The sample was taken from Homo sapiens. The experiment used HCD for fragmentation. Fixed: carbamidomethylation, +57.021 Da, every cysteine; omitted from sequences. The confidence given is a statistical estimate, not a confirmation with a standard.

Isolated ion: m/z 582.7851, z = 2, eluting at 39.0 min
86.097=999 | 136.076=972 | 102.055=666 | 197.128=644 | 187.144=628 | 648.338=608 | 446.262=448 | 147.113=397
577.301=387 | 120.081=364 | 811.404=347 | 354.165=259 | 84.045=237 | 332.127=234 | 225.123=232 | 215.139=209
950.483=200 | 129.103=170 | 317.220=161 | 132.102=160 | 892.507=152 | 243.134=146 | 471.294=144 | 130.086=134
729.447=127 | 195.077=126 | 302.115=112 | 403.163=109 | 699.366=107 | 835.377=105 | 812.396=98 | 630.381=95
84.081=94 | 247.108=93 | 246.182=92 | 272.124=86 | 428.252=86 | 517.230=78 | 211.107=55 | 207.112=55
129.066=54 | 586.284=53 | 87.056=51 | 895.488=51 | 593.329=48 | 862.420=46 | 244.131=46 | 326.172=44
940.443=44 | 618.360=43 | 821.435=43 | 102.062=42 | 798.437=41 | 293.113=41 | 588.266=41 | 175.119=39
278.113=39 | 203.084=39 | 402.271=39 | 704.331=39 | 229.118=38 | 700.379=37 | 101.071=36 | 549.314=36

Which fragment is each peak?
a1 84.045; imm K-NH3 84.081; imm L/I 86.097; imm Q 101.071; imm E 102.055; y1-H2O 129.103; y1-NH3 130.086; imm Y 136.076; y1 147.113; a2 197.128; int(AM) 203.084; b2-H2O 207.112; int(IE-CO) 215.139; b2 225.123; int(IE) 243.134; y2 246.182; int(EY) 293.113; y3 317.220; a3 326.172; int(AME) 332.127; b3 354.165; int(AMEA) 403.163; y4-H2O 428.252; y4 446.262; b4 517.230; y5 577.301; b5 588.266; y6 648.338; y7 811.404; y8 940.443

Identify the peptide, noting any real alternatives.
(-17.03)-QIEYAMEAVK
Certainty: 99%
Competing matches: none close

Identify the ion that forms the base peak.
Peak at m/z 86.097, assigned imm L/I: the immonium ion of leucine or isoleucine.